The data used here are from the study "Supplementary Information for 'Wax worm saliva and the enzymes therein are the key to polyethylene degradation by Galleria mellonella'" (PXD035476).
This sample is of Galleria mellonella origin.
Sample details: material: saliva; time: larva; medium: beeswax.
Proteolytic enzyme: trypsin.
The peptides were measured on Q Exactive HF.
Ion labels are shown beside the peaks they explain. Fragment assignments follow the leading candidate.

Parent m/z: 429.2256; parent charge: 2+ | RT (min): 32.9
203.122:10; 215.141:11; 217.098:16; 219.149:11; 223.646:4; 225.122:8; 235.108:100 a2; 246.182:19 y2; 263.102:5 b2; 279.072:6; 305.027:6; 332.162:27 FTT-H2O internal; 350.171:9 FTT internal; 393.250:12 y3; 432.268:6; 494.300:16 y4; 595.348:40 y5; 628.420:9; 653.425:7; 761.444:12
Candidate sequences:
1) DFTTFVK - 99%
Formula: C41H60N8O12; Calculated monoisotopic mass: 856.4331 Da; Explained intensity: 68%; Bond coverage: 4 of 6; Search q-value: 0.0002; Source protein: Basic juvenile hormone-suppressible protein 2-like (LOC113516016, A0A6J1WMG8); Neutral mass: 856.437 Da; Order not shown by the fragments: D1-F2, V6-K7